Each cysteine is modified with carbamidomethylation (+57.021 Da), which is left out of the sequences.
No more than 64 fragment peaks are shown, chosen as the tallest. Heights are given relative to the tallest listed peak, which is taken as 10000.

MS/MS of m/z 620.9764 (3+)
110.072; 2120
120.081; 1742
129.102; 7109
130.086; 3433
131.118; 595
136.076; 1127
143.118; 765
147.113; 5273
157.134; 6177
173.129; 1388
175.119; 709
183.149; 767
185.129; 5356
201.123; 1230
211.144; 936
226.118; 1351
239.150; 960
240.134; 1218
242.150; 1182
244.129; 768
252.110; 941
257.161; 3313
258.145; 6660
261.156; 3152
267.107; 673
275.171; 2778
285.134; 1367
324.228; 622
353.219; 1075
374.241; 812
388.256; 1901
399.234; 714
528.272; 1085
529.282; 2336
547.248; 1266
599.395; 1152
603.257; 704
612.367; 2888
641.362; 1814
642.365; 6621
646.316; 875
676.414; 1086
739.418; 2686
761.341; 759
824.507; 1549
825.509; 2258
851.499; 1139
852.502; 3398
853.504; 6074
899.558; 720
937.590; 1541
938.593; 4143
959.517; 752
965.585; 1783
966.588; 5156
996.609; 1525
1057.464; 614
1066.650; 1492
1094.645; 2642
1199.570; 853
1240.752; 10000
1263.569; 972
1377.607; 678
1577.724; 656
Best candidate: LAVTVNHEEFEAM(ox)INK - 0.90
Modifications: oxidation on M13
Elemental formula: C81H129N21O27S
Mass error: -0.7 ppm
Matched intensity: 28%
Stretches of unproven order: L1-A2, T4-V5, H7-M13
Peak annotations:
* 147.113 = y1
* 261.156 = y2
* 374.241 = y3
* 1263.569 = y10
* 1377.607 = y11
* 1577.724 = y13
* 185.129 = b2
* 129.102 = y1-H2O
* 130.086 = y1-NH3
* 244.129 = y2-NH3
* 1199.570 = y10-CH4SO
* 157.134 = a2
* 110.072 = Imm-H
* 120.081 = Imm-F

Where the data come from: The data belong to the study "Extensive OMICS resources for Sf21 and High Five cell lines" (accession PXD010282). The study covers Spodoptera frugiperda and Trichoplusia ni. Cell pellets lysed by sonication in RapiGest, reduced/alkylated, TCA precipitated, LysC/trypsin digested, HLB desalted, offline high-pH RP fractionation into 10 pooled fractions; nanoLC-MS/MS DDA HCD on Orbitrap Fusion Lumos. Conditions of this sample: strain: Sf21; material: cells; extract: tryptic peptides, high pH reversed-phase prefractionated; method: MaxQuant Andromeda peak list, HCD FTMS. Cleavage enzyme: trypsin. Processing: isotope clusters collapsed and converted to charge 1; other peaks left as measured.